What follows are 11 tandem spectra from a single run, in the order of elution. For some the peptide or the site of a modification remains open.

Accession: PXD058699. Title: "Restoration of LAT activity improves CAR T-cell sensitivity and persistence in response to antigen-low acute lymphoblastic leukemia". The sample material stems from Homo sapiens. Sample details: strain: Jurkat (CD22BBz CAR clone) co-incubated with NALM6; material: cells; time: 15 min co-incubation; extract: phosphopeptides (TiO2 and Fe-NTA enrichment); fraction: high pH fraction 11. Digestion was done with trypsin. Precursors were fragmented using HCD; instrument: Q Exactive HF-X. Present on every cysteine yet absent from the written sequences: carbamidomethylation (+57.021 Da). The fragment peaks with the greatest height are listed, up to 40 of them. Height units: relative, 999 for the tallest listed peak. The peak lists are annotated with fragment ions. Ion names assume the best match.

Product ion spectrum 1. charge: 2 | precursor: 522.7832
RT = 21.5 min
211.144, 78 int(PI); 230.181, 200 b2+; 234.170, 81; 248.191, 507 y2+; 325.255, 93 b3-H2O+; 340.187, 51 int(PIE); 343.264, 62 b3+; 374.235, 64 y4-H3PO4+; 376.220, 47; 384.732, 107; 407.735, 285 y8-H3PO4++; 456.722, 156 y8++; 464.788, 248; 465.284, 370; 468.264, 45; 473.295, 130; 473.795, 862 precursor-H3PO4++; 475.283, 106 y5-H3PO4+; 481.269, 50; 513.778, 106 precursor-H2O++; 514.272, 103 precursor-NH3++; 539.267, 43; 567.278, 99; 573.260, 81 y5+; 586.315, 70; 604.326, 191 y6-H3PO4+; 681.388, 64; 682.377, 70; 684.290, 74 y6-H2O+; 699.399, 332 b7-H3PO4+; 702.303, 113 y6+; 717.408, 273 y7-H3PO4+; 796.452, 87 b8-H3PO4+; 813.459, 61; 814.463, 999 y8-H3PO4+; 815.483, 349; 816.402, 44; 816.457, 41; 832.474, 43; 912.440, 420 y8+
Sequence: K[+4.0251]PIETGS[+79.9663]PK[+4.0251] - 98%
Modifications: a SILAC label on K1, phosphorylation on S7 and a SILAC label on K9; Mass error: +1.4 ppm; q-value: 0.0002

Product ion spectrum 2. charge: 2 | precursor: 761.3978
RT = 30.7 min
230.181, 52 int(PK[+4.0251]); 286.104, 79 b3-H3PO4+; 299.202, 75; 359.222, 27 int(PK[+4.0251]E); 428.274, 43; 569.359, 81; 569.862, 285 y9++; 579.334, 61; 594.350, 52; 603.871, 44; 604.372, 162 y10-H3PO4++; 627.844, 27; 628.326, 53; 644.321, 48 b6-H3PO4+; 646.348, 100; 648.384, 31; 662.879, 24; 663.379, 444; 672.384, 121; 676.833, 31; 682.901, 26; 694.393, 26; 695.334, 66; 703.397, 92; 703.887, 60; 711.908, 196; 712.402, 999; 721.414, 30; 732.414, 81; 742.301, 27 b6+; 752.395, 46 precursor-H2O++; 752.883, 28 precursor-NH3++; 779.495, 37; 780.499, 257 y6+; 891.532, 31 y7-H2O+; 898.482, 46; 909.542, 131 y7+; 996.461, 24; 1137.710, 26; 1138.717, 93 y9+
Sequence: SES[+79.9663]PK[+4.0251]EPEQLR[+6.0201]K[+4.0251] - 80%

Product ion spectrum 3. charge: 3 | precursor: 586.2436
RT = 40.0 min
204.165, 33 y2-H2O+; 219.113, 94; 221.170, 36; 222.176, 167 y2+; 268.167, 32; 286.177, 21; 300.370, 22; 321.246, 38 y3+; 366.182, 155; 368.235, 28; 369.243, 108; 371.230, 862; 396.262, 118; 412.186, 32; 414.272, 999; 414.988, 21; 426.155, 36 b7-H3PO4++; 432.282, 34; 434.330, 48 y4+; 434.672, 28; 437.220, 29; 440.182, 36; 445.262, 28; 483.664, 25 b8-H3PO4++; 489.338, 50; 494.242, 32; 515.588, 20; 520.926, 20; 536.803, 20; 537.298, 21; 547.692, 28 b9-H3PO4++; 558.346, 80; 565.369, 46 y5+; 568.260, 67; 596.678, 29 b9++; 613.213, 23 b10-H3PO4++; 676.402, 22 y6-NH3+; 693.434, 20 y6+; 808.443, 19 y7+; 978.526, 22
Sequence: K[+4.0251]DHS[+79.9663]DS[+79.9663]DDQMLVAK[+4.0251] - 90%
Modifications: a SILAC label on K1, phosphorylation on S4, phosphorylation on S6 and a SILAC label on K14; Mass error: +3.5 ppm; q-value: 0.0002

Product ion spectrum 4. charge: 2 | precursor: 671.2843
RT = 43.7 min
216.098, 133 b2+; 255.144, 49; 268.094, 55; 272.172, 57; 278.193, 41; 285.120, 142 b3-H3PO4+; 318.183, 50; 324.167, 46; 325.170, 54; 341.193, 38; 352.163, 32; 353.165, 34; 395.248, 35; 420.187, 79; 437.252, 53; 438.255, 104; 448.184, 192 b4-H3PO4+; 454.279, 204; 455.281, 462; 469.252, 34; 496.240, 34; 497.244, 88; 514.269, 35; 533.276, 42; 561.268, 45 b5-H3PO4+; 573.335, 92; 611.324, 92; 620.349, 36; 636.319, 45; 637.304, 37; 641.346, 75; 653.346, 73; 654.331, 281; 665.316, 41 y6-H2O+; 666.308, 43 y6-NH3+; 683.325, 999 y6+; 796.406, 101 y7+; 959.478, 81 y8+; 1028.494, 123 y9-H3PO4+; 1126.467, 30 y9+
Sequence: SQS[+79.9663]YIPTSGCR[+6.0201] - 90%
Modifications: phosphorylation on S3 and a heavy SILAC label on R11; Mass error: +1.0 ppm; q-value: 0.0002

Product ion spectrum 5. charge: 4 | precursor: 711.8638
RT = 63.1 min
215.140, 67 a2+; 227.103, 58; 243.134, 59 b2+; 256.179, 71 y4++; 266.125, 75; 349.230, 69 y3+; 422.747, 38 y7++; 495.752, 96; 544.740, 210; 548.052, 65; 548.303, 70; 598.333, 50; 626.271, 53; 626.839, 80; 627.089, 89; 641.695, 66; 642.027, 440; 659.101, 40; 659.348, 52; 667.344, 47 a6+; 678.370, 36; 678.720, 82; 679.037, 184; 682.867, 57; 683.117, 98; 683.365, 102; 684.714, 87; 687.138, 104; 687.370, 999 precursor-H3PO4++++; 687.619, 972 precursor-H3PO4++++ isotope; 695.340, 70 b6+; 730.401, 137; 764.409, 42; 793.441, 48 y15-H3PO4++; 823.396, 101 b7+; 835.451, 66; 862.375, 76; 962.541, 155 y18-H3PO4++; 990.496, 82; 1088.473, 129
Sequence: LEDSLHQPLQGS[+79.9663]PTR[+6.0201]PASAFDR[+6.0201]PAR[+6.0201] - 65%; else LEDSLHQPLQGSPTR[+6.0201]PAS[+79.9663]AFDR[+6.0201]PAR[+6.0201] - 15%; else LEDSLHQPLQGSPT[+79.9663]R[+6.0201]PASAFDR[+6.0201]PAR[+6.0201] - 5%

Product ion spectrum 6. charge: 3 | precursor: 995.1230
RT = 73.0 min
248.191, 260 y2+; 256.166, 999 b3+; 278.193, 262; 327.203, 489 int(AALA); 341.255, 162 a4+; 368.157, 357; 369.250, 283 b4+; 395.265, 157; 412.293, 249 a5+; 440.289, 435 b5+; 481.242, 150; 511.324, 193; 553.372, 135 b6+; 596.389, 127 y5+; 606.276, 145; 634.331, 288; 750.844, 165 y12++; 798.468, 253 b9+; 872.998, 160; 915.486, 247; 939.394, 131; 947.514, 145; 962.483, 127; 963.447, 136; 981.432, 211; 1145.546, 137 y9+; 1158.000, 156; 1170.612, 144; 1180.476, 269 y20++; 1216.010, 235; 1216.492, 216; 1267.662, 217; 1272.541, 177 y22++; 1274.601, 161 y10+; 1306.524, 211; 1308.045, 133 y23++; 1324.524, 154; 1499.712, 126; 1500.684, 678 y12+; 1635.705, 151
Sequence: LAALALASSENSSST[+79.9663]PEECEEMSEK[+4.0251]PK[+4.0251] - 20%; else LAALALASSENSS[+79.9663]STPEECEEMSEK[+4.0251]PK[+4.0251] - 15%; else LAALALASSENS[+79.9663]SSTPEECEEMSEK[+4.0251]PK[+4.0251] - 15%; else LAALALASS[+79.9663]ENSSSTPEECEEMSEK[+4.0251]PK[+4.0251] - 15%

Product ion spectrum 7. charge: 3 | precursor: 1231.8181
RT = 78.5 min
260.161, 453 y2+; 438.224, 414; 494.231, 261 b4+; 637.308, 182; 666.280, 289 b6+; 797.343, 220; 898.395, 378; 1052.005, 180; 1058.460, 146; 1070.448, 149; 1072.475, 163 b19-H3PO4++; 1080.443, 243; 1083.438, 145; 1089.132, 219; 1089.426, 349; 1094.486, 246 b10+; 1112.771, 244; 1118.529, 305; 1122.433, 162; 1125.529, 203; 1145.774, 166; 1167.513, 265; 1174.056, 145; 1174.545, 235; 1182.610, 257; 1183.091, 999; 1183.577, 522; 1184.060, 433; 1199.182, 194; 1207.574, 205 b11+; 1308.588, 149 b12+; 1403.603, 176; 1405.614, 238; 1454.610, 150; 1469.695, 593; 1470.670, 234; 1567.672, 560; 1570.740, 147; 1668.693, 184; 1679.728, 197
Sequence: TR[+6.0201]DDGDEEGLLTHS[+79.9663]EEELEHS[+79.9663]QDTDADDGALQ - 30%; else TR[+6.0201]DDGDEEGLLTHS[+79.9663]EEELEHSQDT[+79.9663]DADDGALQ - 20%

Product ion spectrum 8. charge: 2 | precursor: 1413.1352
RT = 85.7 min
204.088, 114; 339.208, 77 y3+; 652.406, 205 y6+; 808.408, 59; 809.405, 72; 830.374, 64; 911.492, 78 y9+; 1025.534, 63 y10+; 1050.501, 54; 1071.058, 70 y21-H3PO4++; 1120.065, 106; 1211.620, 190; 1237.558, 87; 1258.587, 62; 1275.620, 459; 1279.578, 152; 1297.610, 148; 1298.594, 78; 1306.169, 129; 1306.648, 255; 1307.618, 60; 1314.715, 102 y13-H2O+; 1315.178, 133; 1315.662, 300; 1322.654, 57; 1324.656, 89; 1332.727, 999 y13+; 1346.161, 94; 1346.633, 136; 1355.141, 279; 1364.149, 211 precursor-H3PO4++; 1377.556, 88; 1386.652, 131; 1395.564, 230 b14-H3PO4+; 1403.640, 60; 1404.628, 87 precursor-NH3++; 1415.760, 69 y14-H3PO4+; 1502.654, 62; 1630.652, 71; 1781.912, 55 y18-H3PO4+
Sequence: GSTSSS[+79.9663]PYVAASHT[+79.9663]PPINGSDSILGTR[+6.0201] - 40%; else GSTS[+79.9663]SSPYVAASHT[+79.9663]PPINGSDSILGTR[+6.0201] - 10%; else GS[+79.9663]TSSSPYVAASHT[+79.9663]PPINGSDSILGTR[+6.0201] - 10%; else GSTSS[+79.9663]SPYVAASHT[+79.9663]PPINGSDSILGTR[+6.0201] - 10%

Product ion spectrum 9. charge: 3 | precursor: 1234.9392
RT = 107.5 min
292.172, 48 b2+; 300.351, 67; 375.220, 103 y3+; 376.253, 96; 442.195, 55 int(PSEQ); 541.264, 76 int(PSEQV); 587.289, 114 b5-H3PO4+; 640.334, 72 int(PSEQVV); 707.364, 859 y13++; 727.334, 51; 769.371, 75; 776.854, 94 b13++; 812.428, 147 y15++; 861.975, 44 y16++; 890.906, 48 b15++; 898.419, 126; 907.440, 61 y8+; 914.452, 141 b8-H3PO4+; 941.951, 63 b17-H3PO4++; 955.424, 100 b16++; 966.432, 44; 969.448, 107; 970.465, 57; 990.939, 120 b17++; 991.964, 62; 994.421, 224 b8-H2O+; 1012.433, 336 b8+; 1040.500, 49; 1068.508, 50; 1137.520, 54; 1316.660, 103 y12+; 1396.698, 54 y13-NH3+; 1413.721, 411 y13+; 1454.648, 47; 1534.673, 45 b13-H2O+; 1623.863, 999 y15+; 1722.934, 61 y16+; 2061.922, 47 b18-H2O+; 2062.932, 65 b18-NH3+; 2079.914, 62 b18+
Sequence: ER[+6.0201]PES[+79.9663]PMVPSEQVVEEAVPLPPQALTTSQDGHR[+6.0201] - 90%
Modifications: a heavy SILAC label on R2, phosphorylation on S5 and a heavy SILAC label on R33; Mass error: +4.3 ppm; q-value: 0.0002

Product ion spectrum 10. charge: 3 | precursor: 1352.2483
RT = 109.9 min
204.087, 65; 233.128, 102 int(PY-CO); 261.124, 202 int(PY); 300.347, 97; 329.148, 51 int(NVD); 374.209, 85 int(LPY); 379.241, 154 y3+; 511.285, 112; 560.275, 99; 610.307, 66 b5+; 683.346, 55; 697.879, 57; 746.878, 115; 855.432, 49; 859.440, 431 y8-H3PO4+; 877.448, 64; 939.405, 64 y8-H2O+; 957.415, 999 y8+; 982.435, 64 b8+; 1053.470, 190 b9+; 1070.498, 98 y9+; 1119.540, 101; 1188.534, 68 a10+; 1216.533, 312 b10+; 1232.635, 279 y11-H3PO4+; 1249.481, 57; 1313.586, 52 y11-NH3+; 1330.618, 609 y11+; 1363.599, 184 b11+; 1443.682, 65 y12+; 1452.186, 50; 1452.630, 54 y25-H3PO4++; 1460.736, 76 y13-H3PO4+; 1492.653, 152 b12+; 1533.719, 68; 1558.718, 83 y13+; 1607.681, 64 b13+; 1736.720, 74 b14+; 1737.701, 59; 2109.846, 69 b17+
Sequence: R[+6.0201]ANFDEENAYFEDEEEDSSNVDLPYIPAENS[+79.9663]PTR[+6.0201] - 90%
Modifications: a heavy SILAC label on R1, phosphorylation on S31 and a heavy SILAC label on R34; Mass error: +3.1 ppm; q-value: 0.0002

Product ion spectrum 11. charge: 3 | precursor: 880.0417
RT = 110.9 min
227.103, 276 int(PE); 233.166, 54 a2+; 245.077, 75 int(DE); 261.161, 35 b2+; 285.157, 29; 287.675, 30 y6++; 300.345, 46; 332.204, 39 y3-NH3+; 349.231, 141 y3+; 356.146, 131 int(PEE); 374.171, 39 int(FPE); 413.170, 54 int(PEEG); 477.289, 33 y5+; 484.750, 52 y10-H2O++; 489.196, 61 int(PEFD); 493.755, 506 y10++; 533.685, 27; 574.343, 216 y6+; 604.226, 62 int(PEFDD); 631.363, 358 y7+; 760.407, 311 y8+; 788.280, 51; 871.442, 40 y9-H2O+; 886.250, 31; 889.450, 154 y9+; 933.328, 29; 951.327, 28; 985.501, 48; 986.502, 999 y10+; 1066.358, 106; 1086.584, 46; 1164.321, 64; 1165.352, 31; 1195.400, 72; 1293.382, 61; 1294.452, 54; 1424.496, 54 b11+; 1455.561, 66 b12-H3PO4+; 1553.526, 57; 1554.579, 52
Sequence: LFPEFDDS[+79.9663]DYDEVPEEGPGAPAR[+6.0201] - 80%; else LFPEFDDSDY[+79.9663]DEVPEEGPGAPAR[+6.0201] - 5%